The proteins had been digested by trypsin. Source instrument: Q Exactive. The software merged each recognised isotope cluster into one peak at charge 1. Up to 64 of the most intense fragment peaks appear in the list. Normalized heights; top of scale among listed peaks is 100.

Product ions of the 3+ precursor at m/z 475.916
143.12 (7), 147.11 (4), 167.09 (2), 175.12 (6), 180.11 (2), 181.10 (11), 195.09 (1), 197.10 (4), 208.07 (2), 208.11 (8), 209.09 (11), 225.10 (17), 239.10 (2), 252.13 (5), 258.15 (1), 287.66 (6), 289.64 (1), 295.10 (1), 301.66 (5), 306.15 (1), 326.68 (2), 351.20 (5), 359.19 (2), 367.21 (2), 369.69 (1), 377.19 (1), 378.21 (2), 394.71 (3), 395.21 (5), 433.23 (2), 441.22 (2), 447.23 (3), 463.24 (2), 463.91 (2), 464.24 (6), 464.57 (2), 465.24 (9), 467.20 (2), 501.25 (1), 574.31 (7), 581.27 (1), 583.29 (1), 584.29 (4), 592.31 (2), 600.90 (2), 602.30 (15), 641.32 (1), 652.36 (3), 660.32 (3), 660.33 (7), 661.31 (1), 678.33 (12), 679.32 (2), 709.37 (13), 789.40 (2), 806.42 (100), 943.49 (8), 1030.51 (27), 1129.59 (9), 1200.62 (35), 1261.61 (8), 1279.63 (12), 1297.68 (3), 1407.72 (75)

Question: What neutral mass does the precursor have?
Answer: Mass (neutral) 1424.726 Da, computed as (m/z − 1.00728) × 3.

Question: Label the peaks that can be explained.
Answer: y_1 +K 147.11, y_3 +PD 359.19, y_4++ +R 258.15, y_5 +H 652.36, y_5++ 326.68, y_6 +G 709.37, y_7 +P 806.42, y_8 +H 943.49, y_9 +S 1030.51, y_10 +V 1129.59, y_11 +A 1200.62, y_12 +P 1297.68, y_12+++ 433.23, b_12 1279.63, y_7-NH3 789.40, y_7-H2O++ 394.71, y_7-NH3++ 395.21, y_8-H2O++ 463.24, y_11-NH3++ 592.31, b_2-H2O 208.11, b_2-NH3 209.09, b_4-H2O 378.21, b_5-H2O 465.24, b_6-H2O 602.30, b_6-H2O++ 301.66, b_12-H2O 1261.61, internal-GH-CO 167.09, internal-GH 195.09, internal-SH-CO 197.10, internal-SH 225.10, internal-PGHRPD 660.32

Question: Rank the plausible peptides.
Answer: QPAVSHPGHRPDK (confident)